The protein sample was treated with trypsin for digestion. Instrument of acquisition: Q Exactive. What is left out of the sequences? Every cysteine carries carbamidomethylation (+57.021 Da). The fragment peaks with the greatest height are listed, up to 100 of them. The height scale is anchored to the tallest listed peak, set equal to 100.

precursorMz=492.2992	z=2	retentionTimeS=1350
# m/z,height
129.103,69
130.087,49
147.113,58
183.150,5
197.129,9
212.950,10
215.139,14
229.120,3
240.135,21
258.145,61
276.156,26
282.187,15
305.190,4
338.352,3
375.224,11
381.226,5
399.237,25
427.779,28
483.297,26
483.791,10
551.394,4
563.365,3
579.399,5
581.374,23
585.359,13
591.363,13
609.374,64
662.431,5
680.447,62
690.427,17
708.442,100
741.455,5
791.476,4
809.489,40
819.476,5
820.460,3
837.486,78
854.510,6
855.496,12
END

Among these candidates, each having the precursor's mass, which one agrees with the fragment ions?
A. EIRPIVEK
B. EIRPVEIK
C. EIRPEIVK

Choice A (EIRPIVEK). Series b and y, matched ions: 10 for A, 6 for B and 6 for C.

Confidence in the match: 0.99
What each peak is: 129.103 (y1-18), 130.087 (y1-17), 147.113 (y1), 215.139 (a2), 229.120 (internal VE), 240.135 (b4-17(2+)), 258.145 (y2-18), 276.156 (y2), 305.190 (b5(2+)), 375.224 (y3), 381.226 (b3-18), 399.237 (b3), 427.779 (y7(2+)), 483.297 (prec-18(2+)), 483.791 (prec-17(2+)), 585.359 (y5), 591.363 (b5-18), 609.374 (b5), 680.447 (a6), 690.427 (b6-18), 708.442 (b6), 809.489 (a7), 819.476 (b7-18), 820.460 (b7-17), 837.486 (b7)